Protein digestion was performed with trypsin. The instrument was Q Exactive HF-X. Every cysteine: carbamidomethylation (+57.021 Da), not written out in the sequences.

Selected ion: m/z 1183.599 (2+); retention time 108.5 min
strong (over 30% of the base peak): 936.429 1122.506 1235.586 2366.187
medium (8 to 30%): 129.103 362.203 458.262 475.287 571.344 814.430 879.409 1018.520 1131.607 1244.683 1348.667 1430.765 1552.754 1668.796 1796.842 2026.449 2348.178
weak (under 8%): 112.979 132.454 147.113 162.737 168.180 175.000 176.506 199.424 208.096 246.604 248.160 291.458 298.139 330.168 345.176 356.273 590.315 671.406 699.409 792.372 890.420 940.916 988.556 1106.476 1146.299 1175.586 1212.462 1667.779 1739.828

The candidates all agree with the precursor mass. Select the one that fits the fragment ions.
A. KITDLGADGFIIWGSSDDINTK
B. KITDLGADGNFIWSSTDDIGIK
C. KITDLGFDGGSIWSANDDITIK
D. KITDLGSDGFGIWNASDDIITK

The answer is A, KITDLGADGFIIWGSSDDINTK. Series b and y, matched ions: 21 for A, 7 for B, 3 for C and 4 for D.

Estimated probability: 99%
Assigned peaks:
2366.187,prec
1122.506,y10
936.429,y9
1235.586,y11
1244.683,b12
1552.754,y14
814.430,b8
1131.607,b11
362.203,y3
129.103,y1-H2O
1430.765,b13
458.262,b4
1348.667,y12
475.287,y4
879.409,y8
1668.796,y15 isotope
571.344,b5
1018.520,b10
590.315,y5
792.372,y7
248.160,y2
671.406,a7
1667.779,y15
699.409,b7
330.168,int. ITD
345.176,y3-NH3
147.113,y1